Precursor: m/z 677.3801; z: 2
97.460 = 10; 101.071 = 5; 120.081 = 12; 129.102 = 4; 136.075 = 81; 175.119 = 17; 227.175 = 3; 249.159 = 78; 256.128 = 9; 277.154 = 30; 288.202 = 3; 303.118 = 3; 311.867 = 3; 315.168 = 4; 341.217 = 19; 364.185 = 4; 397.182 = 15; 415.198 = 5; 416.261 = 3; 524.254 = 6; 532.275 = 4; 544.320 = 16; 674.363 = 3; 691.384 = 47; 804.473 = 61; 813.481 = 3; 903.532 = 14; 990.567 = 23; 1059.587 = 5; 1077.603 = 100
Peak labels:
* 175.12 = y1
* 288.20 = y2
* 416.26 = y3
* 544.32 = y4
* 691.38 = y5
* 804.47 = y6
* 903.53 = y7
* 990.57 = y8
* 1077.60 = y9
* 277.15 = b2
* 364.19 = b3
* 674.36 = y5-NH3
* 1059.59 = y9-H2O
* 532.28 = b5-H2O
* 249.16 = a2
* 101.07 = imm(Q)
* 120.08 = imm(F)
* 136.08 = imm(Y)
Rank 1: YLSSVLFQQLR
Posterior probability: 99%
Alternatives: none
Monoisotopic mass: 1352.7452 Da | Residues the ladder does not order: Y1-L2

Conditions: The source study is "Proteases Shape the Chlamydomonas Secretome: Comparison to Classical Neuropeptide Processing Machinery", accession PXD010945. The analysed material came from Chlamydomonas reinhardtii. Digestion of the proteins employed trypsin. Acquisition was done on Orbitrap Fusion.